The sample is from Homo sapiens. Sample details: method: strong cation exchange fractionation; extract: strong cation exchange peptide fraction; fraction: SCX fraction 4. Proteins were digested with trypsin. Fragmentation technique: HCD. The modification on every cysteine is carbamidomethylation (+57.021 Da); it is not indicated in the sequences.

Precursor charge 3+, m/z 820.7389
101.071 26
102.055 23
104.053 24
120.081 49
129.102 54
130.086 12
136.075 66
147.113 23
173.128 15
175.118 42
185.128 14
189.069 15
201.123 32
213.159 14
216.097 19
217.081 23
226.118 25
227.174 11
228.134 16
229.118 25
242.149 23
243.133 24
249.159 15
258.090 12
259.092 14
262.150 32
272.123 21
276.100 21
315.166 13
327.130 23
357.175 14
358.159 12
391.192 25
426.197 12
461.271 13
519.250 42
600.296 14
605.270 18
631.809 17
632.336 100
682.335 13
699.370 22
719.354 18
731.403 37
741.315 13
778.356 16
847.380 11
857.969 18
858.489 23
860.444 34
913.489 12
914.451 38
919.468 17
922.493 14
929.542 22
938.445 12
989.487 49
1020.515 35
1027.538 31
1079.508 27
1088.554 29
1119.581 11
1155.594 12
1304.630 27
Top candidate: KLENDVSQLQSEVEEVIQESR as its M+1 isotope (moderate, 65%) or KLENDVSQLQ[+0.9840]SEVEEVIQESR (very weak, 25%)
Protein: Myosin-8 (MYH8, P13535) | Protein positions: 1732-1752 | Taxon: Homo sapiens | Observed mass: 2459.195 Da (M+1 peak)
Fragment assignments under the best match:
101.071 26 immonium Q
102.055 23 immonium E
104.053 24 unknown
120.081 49 unknown
129.102 54 unknown
130.086 12 unknown
136.075 66 unknown
147.113 23 unknown
173.128 15 unknown
175.118 42 y1
185.128 14 unknown
189.069 15 unknown
201.123 32 unknown
213.159 14 unknown
216.097 19 unknown
217.081 23 unknown
226.118 25 unknown
227.174 11 unknown
228.134 16 unknown
229.118 25 unknown
242.149 23 unknown
243.133 24 unknown
249.159 15 unknown
258.090 12 unknown
259.092 14 unknown
262.150 32 y2
272.123 21 unknown
276.100 21 unknown
315.166 13 internal VSQ
327.130 23 unknown
357.175 14 internal LEN
358.159 12 internal EVE
391.192 25 y3
426.197 12 unknown
461.271 13 unknown
519.250 42 y4
600.296 14 b5
605.270 18 unknown
631.809 17 unknown
632.336 100 y5
682.335 13 b6-NH3
699.370 22 b6
719.354 18 unknown
731.403 37 y6
741.315 13 unknown
778.356 16 unknown
847.380 11 unknown
857.969 18 unknown
858.489 23 unknown
860.444 34 y7
913.489 12 unknown
914.451 38 b8
919.468 17 unknown
922.493 14 unknown
929.542 22 unknown
938.445 12 unknown
989.487 49 y8
1020.515 35 unknown
1027.538 31 b9
1079.508 27 unknown
1088.554 29 y9
1119.581 11 unknown
1155.594 12 b10
1304.630 27 y11